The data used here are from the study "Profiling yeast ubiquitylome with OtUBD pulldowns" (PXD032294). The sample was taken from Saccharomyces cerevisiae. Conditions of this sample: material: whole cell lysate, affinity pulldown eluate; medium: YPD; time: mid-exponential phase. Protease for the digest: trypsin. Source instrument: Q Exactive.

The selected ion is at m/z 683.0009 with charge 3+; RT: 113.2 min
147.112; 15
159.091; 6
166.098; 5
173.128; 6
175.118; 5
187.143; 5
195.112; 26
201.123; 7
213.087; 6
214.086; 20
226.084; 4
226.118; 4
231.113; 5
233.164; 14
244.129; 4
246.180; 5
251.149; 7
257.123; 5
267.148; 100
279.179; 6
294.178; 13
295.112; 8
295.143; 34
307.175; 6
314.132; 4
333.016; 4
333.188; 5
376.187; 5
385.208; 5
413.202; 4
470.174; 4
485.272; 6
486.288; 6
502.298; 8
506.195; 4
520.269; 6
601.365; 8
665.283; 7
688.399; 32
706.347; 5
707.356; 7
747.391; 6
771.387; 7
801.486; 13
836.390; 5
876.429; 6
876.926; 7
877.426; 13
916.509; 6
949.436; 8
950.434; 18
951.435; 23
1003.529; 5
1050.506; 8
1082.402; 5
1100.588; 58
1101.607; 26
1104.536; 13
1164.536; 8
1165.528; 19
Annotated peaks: y1+ at 147.112, y2+ at 246.180, y4+ at 502.298, y5+ at 601.365, y6+ at 688.399, y7+ at 801.486, y8+ at 916.509, y9+ at 1003.529, y10+ at 1100.588, y15++ at 876.926, b2+ at 295.143, y4-NH3+ at 485.272, a2+ at 267.148, internal IS-CO at 173.128, internal IS at 201.123, internal DK at 244.129, internal QQ at 257.123, internal FM[Oxidation] at 295.112, internal PSDI at 413.202, y15++ isotope at 877.426
Call: FFFM[Oxidation]DDKPSDISVQQVK (0.99)
Modified residues: oxidation on M4
Molecular formula: C93H139N21O29S
Precursor mass error: +2.0 ppm
Bonds covered: 10 of 16
Taxon: Saccharomyces cerevisiae
Neutral mass: 2045.981 Da
Stretches of unproven order: F3-K7